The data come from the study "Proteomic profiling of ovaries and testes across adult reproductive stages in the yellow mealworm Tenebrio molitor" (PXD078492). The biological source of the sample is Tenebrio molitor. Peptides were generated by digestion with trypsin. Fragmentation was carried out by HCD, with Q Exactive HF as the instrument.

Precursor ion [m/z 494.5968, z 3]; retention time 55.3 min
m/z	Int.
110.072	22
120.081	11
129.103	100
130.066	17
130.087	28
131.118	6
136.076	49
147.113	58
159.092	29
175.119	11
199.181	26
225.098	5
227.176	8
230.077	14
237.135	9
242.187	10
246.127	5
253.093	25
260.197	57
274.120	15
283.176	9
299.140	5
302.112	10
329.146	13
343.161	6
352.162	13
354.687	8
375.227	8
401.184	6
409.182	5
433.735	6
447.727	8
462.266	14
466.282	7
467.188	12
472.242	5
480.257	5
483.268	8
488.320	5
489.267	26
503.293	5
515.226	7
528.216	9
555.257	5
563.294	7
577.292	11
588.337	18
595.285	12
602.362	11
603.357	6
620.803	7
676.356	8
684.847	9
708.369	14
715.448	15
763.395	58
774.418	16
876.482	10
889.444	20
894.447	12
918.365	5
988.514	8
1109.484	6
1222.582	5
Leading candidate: LKDHVDWVNDIK (0.99)
Modified residues: none
Molecular formula: C67H104N18O20
Monoisotopic mass: 1480.7674 Da
Precursor error: +0.8 ppm
Cleavages seen: 11 of 11
Protein: 1-Cys peroxiredoxin (GEV33_013510, A0A8J6H714)
Organism: Tenebrio molitor
Observed mass: 1480.769 Da
Order not fixed by the main ion series: none
Peak identities: 147.11 y1 +K, 260.20 y2 +I, 375.23 y3 +D, 489.27 y4 +N, 588.34 y5 +V, 774.42 y6 +W, 889.44 y7 +D, 988.51 y8 +V, 563.29 y9^2+ +H, 620.80 y10^2+ +D, 684.85 y11^2+ +K, 242.19 b2 +LK, 708.37 b6, 354.69 b6^2+, 894.45 b7 +W, 447.73 b7^2+, 1222.58 b10 +VND, 129.10 y1-H2O, 130.09 y1-NH3, 472.24 y4-NH3, 329.15 int. VND, 343.16 int. NDI, 352.16 int. DHV, 401.18 int. VDW, 467.19 int. DHVD, 480.26 int. KDHV, 515.23 int. DWVN, 110.07 immonium H, 159.09 immonium W